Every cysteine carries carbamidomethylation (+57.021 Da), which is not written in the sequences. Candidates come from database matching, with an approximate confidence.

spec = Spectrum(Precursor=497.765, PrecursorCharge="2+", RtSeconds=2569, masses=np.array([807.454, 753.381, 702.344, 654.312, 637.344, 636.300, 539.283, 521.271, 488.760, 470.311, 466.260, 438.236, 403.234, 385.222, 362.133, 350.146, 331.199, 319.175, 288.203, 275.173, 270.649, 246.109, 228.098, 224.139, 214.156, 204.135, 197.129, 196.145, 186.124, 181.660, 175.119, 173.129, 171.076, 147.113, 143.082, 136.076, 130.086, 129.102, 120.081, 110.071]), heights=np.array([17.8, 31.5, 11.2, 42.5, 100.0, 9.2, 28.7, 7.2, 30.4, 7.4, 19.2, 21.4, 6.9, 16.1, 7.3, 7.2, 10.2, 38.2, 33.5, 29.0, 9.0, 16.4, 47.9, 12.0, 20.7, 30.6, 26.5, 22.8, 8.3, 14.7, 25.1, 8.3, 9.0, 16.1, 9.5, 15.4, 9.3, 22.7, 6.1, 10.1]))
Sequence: QLVDTYAGK - 0.99
Chemical formula: C44H71N11O15; Matched intensity: 42%; Protein: Amino-acid acetyltransferase (argA, O33289)
Peak assignments: 147.113 y1 | 204.135 y2 | 275.173 y3 | 438.236 y4 | 539.283 y5 | 654.312 y6 | 753.381 y7 | 129.102 y1-H2O | 130.086 y1-NH3 | 186.124 y2-H2O | 521.271 y5-H2O | 636.300 y6-H2O | 224.139 b2-H2O | 702.344 b6-H2O | 214.156 a2 | 488.760 prec-H2O 2+ | 136.076 imm(Y)
Likely co-fragmented peptide: STGLPHDLR (2+), giving 175.119 y1 | 246.109 b3 | 288.203 y2 | 403.234 y3 | 637.344 y5 | 807.454 y7

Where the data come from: The sample material stems from Mycobacterium tuberculosis H37Rv. Digested with trypsin. Source instrument: Orbitrap Eclipse.